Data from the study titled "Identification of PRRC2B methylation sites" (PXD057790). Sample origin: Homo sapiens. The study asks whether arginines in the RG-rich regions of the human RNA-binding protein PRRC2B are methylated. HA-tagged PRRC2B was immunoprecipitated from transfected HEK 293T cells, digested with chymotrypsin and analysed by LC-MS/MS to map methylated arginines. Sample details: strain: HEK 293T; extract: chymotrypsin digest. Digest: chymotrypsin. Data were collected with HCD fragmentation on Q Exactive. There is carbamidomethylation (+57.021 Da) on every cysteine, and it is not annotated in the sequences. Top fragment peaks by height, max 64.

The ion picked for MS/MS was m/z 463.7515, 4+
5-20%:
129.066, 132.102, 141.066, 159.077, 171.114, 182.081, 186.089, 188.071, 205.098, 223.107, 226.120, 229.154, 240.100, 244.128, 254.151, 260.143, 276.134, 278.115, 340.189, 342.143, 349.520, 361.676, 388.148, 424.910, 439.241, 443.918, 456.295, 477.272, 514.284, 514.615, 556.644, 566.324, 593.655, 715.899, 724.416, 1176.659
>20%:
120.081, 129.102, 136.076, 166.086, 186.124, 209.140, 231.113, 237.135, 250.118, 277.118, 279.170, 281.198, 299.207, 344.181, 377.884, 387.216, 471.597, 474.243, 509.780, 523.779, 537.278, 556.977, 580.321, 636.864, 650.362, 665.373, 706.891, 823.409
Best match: HVKDSSRHVILGTQQF
Conf.: 99%
Could also be: none
PTMs: none
Chemical formula: C81H130N26O24
Precursor error: +1.0 ppm
Bond coverage: 8 of 15
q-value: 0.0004
Species: Homo sapiens
Neutral mass: 1850.977 Da
Order not fixed by the main ion series: H1-V2, K3-H8
Fragment ions: 120.081 -> immonium F, 141.066 -> internal GT-H2O, 159.077 -> internal GT, 166.086 -> y1, 171.114 -> internal LG, 209.140 -> a2, 237.135 -> b2, 244.128 -> internal KD, 276.134 -> y2-H2O, 277.118 -> y2-NH3, 349.520 -> b9+++, 387.216 -> b10+++, 424.910 -> b11+++, 443.918 -> b12+++, 474.243 -> b8++, 523.779 -> b9++, 580.321 -> b10++, 636.864 -> b11++, 665.373 -> b12++, 706.891 -> b13-H2O++, 715.899 -> b13++